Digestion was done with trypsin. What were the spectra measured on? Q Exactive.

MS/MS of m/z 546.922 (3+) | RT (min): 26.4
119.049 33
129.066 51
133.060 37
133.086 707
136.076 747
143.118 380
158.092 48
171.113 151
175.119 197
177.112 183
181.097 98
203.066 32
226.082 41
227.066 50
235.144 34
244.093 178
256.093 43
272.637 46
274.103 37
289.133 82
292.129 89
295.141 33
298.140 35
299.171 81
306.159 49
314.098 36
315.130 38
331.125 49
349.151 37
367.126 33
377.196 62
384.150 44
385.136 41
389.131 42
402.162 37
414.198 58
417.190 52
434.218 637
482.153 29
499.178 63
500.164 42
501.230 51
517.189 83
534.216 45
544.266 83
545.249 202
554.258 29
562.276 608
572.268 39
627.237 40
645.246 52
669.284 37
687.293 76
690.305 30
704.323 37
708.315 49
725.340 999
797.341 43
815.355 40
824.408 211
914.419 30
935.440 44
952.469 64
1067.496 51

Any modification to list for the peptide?
No reportable modification.

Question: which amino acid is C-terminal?
Residue: arginine (R).

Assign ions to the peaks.
129.066  internal-GA
136.076  imm Y
143.118  a2
158.092  y1-17
171.113  b2
175.119  y1
203.066  internal-DS
244.093  internal-QD
256.093  internal-DSA-18
274.103  internal-DSA
289.133  y2-17
292.129  internal-YQ
299.171  b3
306.159  y2
315.130  internal-ADQ
331.125  internal-QDS
349.151  internal-YQG
377.196  y3
389.131  internal-DSAD
402.162  internal-QDSA
414.198  b4
417.190  y4-17
434.218  y4
501.230  b5
545.249  y5-17
554.258  b6-18
562.276  y5
572.268  b6
669.284  b7-18
687.293  b7
708.315  y6-17
725.340  y6
797.341  b8-18
815.355  b8
824.408  y7
914.419  b9
935.440  y8-17
952.469  y8
1067.496  y9

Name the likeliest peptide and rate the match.
GLQDSADQVYQGAMR [99%]